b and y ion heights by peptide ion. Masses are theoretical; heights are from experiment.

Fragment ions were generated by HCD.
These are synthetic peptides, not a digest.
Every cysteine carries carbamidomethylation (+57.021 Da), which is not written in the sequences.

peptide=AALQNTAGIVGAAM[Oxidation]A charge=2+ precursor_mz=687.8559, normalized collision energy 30
productMz = 143.081 | I = 11 | id = b2,
productMz = 237.090 | I = 100 | id = y2,
productMz = 256.166 | I = 19 | id = b3,
productMz = 308.127 | I = 52 | id = y3,
productMz = 379.165 | I = 9 | id = y4,
productMz = 384.224 | I = 11 | id = b4,
productMz = 436.186 | I = 29 | id = y5,
productMz = 498.267 | I = 10 | id = b5,
productMz = 535.254 | I = 38 | id = y6,
productMz = 599.315 | I = 14 | id = b6,
productMz = 670.352 | I = 12 | id = b7,
productMz = 705.360 | I = 7 | id = y8,
productMz = 727.373 | I = 14 | id = b8,
productMz = 840.457 | I = 21 | id = b9,
productMz = 939.526 | I = 10 | id = b10,
productMz = 996.547 | I = 13 | id = b11,
productMz = 1067.584 | I = 4 | id = b12,
productMz = 1119.546 | I = 5 | id = y12,
productMz = 1138.621 | I = 4 | id = b13

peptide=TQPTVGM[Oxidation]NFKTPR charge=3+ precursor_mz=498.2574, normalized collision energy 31
productMz = 175.119 | I = 2 | id = y1,
productMz = 230.114 | I = 44 | id = b2,
productMz = 272.172 | I = 12 | id = y2,
productMz = 373.219 | I = 13 | id = y3,
productMz = 455.234 | I = 2 | id = y7^2+,
productMz = 483.745 | I = 17 | id = y8^2+,
productMz = 533.279 | I = 24 | id = y9^2+,
productMz = 583.803 | I = 25 | id = y10^2+,
productMz = 584.304 | I = 15 | id = b6,
productMz = 632.329 | I = 100 | id = y11^2+,
productMz = 648.383 | I = 4 | id = y5,
productMz = 762.426 | I = 7 | id = y6,
productMz = 909.461 | I = 2 | id = y7,
productMz = 966.483 | I = 14 | id = y8,
productMz = 1065.551 | I = 7 | id = y9,
productMz = 1166.599 | I = 3 | id = y10

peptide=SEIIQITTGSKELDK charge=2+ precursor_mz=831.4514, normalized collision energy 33
productMz = 147.113 | I = 12 | id = y1,
productMz = 217.082 | I = 75 | id = b2,
productMz = 262.140 | I = 11 | id = y2,
productMz = 330.166 | I = 100 | id = b3,
productMz = 375.224 | I = 6 | id = y3,
productMz = 443.250 | I = 29 | id = b4,
productMz = 504.266 | I = 10 | id = y4,
productMz = 546.301 | I = 2 | id = y10^2+,
productMz = 571.309 | I = 17 | id = b5,
productMz = 610.330 | I = 11 | id = y11^2+,
productMz = 632.361 | I = 5 | id = y5,
productMz = 666.872 | I = 20 | id = y12^2+,
productMz = 684.393 | I = 7 | id = b6,
productMz = 719.393 | I = 6 | id = y6,
productMz = 723.414 | I = 9 | id = y13^2+,
productMz = 758.399 | I = 2 | id = b14^2+,
productMz = 776.415 | I = 21 | id = y7,
productMz = 785.440 | I = 1 | id = b7,
productMz = 877.463 | I = 24 | id = y8,
productMz = 978.510 | I = 75 | id = y9,
productMz = 1091.594 | I = 51 | id = y10,
productMz = 1219.653 | I = 37 | id = y11,
productMz = 1287.679 | I = 3 | id = b12,
productMz = 1332.737 | I = 18 | id = y12,
productMz = 1400.763 | I = 2 | id = b13,
productMz = 1445.821 | I = 4 | id = y13,
productMz = 1515.790 | I = 2 | id = b14

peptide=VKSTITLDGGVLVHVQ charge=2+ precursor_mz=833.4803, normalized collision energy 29
productMz = 147.076 | I = 27 | id = y1,
productMz = 228.171 | I = 40 | id = b2,
productMz = 246.145 | I = 18 | id = y2,
productMz = 315.203 | I = 14 | id = b3,
productMz = 383.204 | I = 87 | id = y3,
productMz = 416.250 | I = 9 | id = b4,
productMz = 458.261 | I = 19 | id = b9^2+,
productMz = 482.272 | I = 18 | id = y4,
productMz = 529.334 | I = 32 | id = b5,
productMz = 536.306 | I = 2 | id = b11^2+,
productMz = 595.356 | I = 19 | id = y5,
productMz = 630.382 | I = 13 | id = b6,
productMz = 694.425 | I = 4 | id = y6,
productMz = 710.912 | I = 62 | id = b14^2+,
productMz = 719.899 | I = 3 | id = y14^2+,
productMz = 743.466 | I = 23 | id = b7,
productMz = 751.446 | I = 14 | id = y7,
productMz = 760.446 | I = 37 | id = b15^2+,
productMz = 783.946 | I = 24 | id = y15^2+,
productMz = 808.468 | I = 45 | id = y8,
productMz = 858.493 | I = 23 | id = b8,
productMz = 915.515 | I = 3 | id = b9,
productMz = 923.495 | I = 67 | id = y9,
productMz = 972.536 | I = 5 | id = b10,
productMz = 1036.579 | I = 43 | id = y10,
productMz = 1071.604 | I = 13 | id = b11,
productMz = 1137.626 | I = 100 | id = y11,
productMz = 1184.688 | I = 13 | id = b12,
productMz = 1250.710 | I = 23 | id = y12,
productMz = 1283.757 | I = 33 | id = b13,
productMz = 1351.758 | I = 18 | id = y13,
productMz = 1420.816 | I = 12 | id = b14,
productMz = 1438.790 | I = 57 | id = y14

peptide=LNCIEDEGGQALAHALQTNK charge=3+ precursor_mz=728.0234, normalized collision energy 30
productMz = 147.113 | I = 25 | id = y1,
productMz = 228.134 | I = 56 | id = b2,
productMz = 261.156 | I = 12 | id = y2,
productMz = 362.203 | I = 28 | id = y3,
productMz = 388.165 | I = 60 | id = b3,
productMz = 490.262 | I = 10 | id = y4,
productMz = 603.346 | I = 12 | id = y5,
productMz = 654.855 | I = 42 | id = y13^2+,
productMz = 674.383 | I = 26 | id = y6,
productMz = 719.376 | I = 34 | id = y14^2+,
productMz = 776.889 | I = 62 | id = y15^2+,
productMz = 811.442 | I = 39 | id = y7,
productMz = 841.411 | I = 100 | id = y16^2+,
productMz = 882.479 | I = 43 | id = y8,
productMz = 897.953 | I = 56 | id = y17^2+,
productMz = 977.968 | I = 42 | id = y18^2+,
productMz = 995.563 | I = 13 | id = y9,
productMz = 1066.600 | I = 26 | id = y10

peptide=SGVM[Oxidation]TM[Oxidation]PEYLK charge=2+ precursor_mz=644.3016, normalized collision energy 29
productMz = 145.061 | I = 6 | id = b2,
productMz = 147.113 | I = 28 | id = y1,
productMz = 244.129 | I = 53 | id = b3,
productMz = 260.197 | I = 23 | id = y2,
productMz = 391.165 | I = 34 | id = b4,
productMz = 423.260 | I = 22 | id = y3,
productMz = 449.223 | I = 2 | id = y7^2+,
productMz = 492.212 | I = 7 | id = b5,
productMz = 522.741 | I = 25 | id = y8^2+,
productMz = 552.303 | I = 3 | id = y4,
productMz = 572.275 | I = 11 | id = y9^2+,
productMz = 600.786 | I = 2 | id = y10^2+,
productMz = 639.248 | I = 8 | id = b6,
productMz = 649.356 | I = 100 | id = y5,
productMz = 796.391 | I = 25 | id = y6,
productMz = 865.343 | I = 3 | id = b8,
productMz = 897.439 | I = 60 | id = y7,
productMz = 1028.406 | I = 3 | id = b9,
productMz = 1044.474 | I = 35 | id = y8,
productMz = 1141.490 | I = 1 | id = b10

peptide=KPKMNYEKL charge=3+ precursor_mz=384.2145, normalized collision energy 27
productMz = 132.102 | I = 21 | id = y1,
productMz = 226.155 | I = 32 | id = b2,
productMz = 260.197 | I = 25 | id = y2,
productMz = 276.655 | I = 2 | id = y4^2+,
productMz = 389.239 | I = 7 | id = y3,
productMz = 446.223 | I = 11 | id = b7^2+,
productMz = 463.244 | I = 12 | id = y7^2+,
productMz = 485.290 | I = 4 | id = b4,
productMz = 511.771 | I = 100 | id = y8^2+,
productMz = 552.303 | I = 9 | id = y4,
productMz = 666.346 | I = 11 | id = y5,
productMz = 797.386 | I = 32 | id = y6,
productMz = 891.439 | I = 14 | id = b7,
productMz = 925.481 | I = 16 | id = y7

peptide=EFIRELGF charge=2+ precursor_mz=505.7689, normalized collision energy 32
productMz = 166.086 | I = 100 | id = y1,
productMz = 223.108 | I = 51 | id = y2,
productMz = 277.118 | I = 4 | id = b2,
productMz = 546.303 | I = 5 | id = b4,
productMz = 621.336 | I = 37 | id = y5,
productMz = 675.346 | I = 15 | id = b5,
productMz = 734.420 | I = 53 | id = y6,
productMz = 788.430 | I = 13 | id = b6,
productMz = 845.452 | I = 23 | id = b7,
productMz = 881.488 | I = 7 | id = y7

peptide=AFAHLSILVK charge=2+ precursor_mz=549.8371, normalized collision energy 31
productMz = 147.113 | I = 70 | id = y1,
productMz = 219.113 | I = 47 | id = b2,
productMz = 246.181 | I = 37 | id = y2,
productMz = 290.150 | I = 7 | id = b3,
productMz = 359.265 | I = 11 | id = y3,
productMz = 405.266 | I = 100 | id = y7^2+,
productMz = 427.209 | I = 27 | id = b4,
productMz = 440.784 | I = 85 | id = y8^2+,
productMz = 472.349 | I = 7 | id = y4,
productMz = 514.319 | I = 37 | id = y9^2+,
productMz = 540.293 | I = 28 | id = b5,
productMz = 559.381 | I = 37 | id = y5,
productMz = 627.325 | I = 25 | id = b6,
productMz = 672.465 | I = 67 | id = y6,
productMz = 740.409 | I = 45 | id = b7,
productMz = 809.524 | I = 45 | id = y7,
productMz = 853.493 | I = 67 | id = b8,
productMz = 880.561 | I = 53 | id = y8,
productMz = 952.561 | I = 19 | id = b9

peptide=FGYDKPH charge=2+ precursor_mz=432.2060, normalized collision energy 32
productMz = 156.077 | I = 34 | id = y1,
productMz = 205.097 | I = 19 | id = b2,
productMz = 248.629 | I = 1 | id = y4^2+,
productMz = 253.130 | I = 100 | id = y2,
productMz = 330.161 | I = 10 | id = y5^2+,
productMz = 358.672 | I = 14 | id = y6^2+,
productMz = 368.160 | I = 1 | id = b3,
productMz = 381.224 | I = 18 | id = y3,
productMz = 483.187 | I = 3 | id = b4,
productMz = 496.251 | I = 31 | id = y4,
productMz = 659.315 | I = 22 | id = y5,
productMz = 716.336 | I = 53 | id = y6

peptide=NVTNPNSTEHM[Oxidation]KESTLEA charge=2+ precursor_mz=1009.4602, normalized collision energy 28
productMz = 214.119 | I = 100 | id = b2,
productMz = 315.166 | I = 33 | id = b3,
productMz = 429.209 | I = 28 | id = b4,
productMz = 749.833 | I = 9 | id = b13^2+,
productMz = 777.399 | I = 17 | id = y7,
productMz = 793.349 | I = 11 | id = b14^2+,
productMz = 795.359 | I = 62 | id = y14^2+,
productMz = 843.873 | I = 24 | id = b15^2+,
productMz = 852.381 | I = 48 | id = y15^2+,
productMz = 900.415 | I = 44 | id = b16^2+,
productMz = 902.905 | I = 77 | id = y16^2+,
productMz = 924.434 | I = 19 | id = y8,
productMz = 957.427 | I = 9 | id = b9,
productMz = 964.936 | I = 69 | id = b17^2+,
productMz = 1061.493 | I = 17 | id = y9,
productMz = 1094.486 | I = 11 | id = b10,
productMz = 1190.536 | I = 8 | id = y10,
productMz = 1241.521 | I = 9 | id = b11,
productMz = 1498.659 | I = 9 | id = b13,
productMz = 1589.711 | I = 58 | id = y14

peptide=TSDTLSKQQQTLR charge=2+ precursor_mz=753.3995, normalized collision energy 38
productMz = 175.119 | I = 19 | id = y1,
productMz = 189.087 | I = 20 | id = b2,
productMz = 288.203 | I = 6 | id = y2,
productMz = 304.114 | I = 26 | id = b3,
productMz = 389.251 | I = 10 | id = y3,
productMz = 405.162 | I = 24 | id = b4,
productMz = 451.264 | I = 5 | id = y7^2+,
productMz = 494.780 | I = 8 | id = y8^2+,
productMz = 517.309 | I = 11 | id = y4,
productMz = 518.246 | I = 3 | id = b5,
productMz = 551.322 | I = 3 | id = y9^2+,
productMz = 601.846 | I = 7 | id = y10^2+,
productMz = 645.368 | I = 25 | id = y5,
productMz = 659.360 | I = 4 | id = y11^2+,
productMz = 702.876 | I = 5 | id = y12^2+,
productMz = 773.426 | I = 54 | id = y6,
productMz = 861.431 | I = 2 | id = b8,
productMz = 901.521 | I = 38 | id = y7,
productMz = 988.553 | I = 100 | id = y8,
productMz = 1101.637 | I = 24 | id = y9,
productMz = 1202.685 | I = 9 | id = y10,
productMz = 1317.712 | I = 9 | id = y11